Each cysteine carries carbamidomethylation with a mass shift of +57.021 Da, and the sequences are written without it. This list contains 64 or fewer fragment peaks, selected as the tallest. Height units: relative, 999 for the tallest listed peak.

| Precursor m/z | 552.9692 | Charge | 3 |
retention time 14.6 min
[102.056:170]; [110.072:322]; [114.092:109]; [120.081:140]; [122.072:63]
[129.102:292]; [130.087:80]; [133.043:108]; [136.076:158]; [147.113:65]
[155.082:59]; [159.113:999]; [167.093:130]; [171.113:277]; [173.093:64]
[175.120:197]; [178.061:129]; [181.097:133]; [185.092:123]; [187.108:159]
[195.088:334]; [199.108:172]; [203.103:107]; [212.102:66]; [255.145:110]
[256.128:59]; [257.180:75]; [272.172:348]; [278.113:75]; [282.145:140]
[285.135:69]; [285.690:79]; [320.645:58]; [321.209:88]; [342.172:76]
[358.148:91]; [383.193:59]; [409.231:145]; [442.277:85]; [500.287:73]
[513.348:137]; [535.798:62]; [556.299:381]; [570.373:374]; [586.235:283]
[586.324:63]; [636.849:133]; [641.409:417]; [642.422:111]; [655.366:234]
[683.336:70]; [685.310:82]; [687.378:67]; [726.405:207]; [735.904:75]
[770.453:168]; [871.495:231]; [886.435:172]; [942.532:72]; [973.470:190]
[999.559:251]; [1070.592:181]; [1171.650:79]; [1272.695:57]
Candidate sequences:
1. SVPTTTAGATEAGPLRK (confidence 0.99)
Matched intensity: 44% | Protein match: Rho GTPase-activating protein 4 (ARHGAP4, P98171) | Protein's organism: Homo sapiens | Measured neutral mass: 1655.886 Da
Peak labels: 102.056: imm E, 129.102: y1-H2O, 130.087: y1-NH3, 147.113: y1, 159.113: a2, 187.108: b2, 257.180: y4++, 285.690: y5++, 321.209: y6++, 500.287: y10++, 513.348: y4, 535.798: y11++, 570.373: y5, 586.324: y12++, 636.849: y13++, 641.409: y6, 687.378: y14++, 735.904: y15++, 770.453: y7, 871.495: y8, 942.532: y9, 999.559: y10, 1070.592: y11, 1171.650: y12, 1272.695: y13

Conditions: The material is from Homo sapiens. Recorded for this sample: material: peripheral blood mononuclear cells; treatment: untreated control; extract: cytoplasmic proteins; method: LC-MS/MS, Q Exactive. For digestion, trypsin was used. Fragmentation was done with HCD.